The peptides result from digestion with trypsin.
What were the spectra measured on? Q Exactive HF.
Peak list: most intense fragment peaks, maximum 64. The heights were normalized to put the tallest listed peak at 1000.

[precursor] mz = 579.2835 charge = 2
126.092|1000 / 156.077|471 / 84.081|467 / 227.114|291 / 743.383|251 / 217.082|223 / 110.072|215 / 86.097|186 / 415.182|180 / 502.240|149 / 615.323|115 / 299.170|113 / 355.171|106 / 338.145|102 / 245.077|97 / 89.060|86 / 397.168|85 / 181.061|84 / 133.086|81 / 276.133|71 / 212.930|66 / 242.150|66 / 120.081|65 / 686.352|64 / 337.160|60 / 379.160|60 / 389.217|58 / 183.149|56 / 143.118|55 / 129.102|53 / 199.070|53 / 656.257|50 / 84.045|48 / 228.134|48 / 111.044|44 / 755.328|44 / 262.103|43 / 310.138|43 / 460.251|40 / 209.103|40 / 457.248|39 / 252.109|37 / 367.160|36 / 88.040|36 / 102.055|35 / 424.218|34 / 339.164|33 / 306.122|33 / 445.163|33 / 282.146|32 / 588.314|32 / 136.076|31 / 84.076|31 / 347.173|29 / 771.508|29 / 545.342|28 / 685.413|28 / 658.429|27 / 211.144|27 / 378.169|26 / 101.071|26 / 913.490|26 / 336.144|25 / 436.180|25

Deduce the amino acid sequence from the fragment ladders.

The neutral mass calculated from the precursor m/z 579.2835 and charge 2+ is 1156.552 Da.

Reading the y ions from the C-terminus, with water plus a proton (19.018) as the start:
y1 156.077: +137.059 = H
y2 227.114: +71.037 = A
y3 355.171: +128.057 = Q
y4 502.240: +147.069 = F
y5 615.323: +113.083 = L/I
y? 743.383: +128.060 = a gap, perhaps Q, or A + G
y? 913.490: +170.107 = a gap, perhaps A + V, or G + L/I
MH+ exceeds the last y ion by 244.07, corresponding to a gap, perhaps D + E, or M(+15.99) + P

b series | from N-terminus | start H+ (1.007):
b2 245.077: +244.070 = a gap, perhaps D + E, or M(+15.99) + P
b? 415.182: +170.105 = a gap, perhaps A + V, or G + L/I

These steps get as far as {244.070}{170.105}{128.060}LFQAH, leaving the gaps open. L = Leu or Ile.

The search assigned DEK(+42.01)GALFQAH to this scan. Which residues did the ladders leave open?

- DE: calculated 244.070, observed 244.070
- K(+42.01): calculated 170.106, observed 170.105
- GA: calculated 128.059, observed 128.060
Total: 1156.551 Da calculated, 1156.552 Da from the precursor.

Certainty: 0.99
Assignments: y1 (156.077), y2 (227.114), y3 (355.171), y4 (502.240), y5 (615.323), y7 (743.383), y8 (913.490), y8^2+ (457.248), b2 (245.077), b3 (415.182), y2-H2O (209.103), y3-H2O (337.160), y3-NH3 (338.145), b3-H2O (397.168), a1 (88.040), a2 (217.082), K(+42.01)G internal (228.134), GAL internal (242.150), FQ internal (276.133), K(+42.01)GA internal (299.170), FQA internal (347.173), LFQ internal (389.217), immonium E-H2O (84.045), immonium L/I (86.097), immonium Q (101.071), immonium E (102.055), immonium H (110.072), immonium F (120.081), immonium K(ac)-NH3 (126.092), immonium K(ac) (143.118)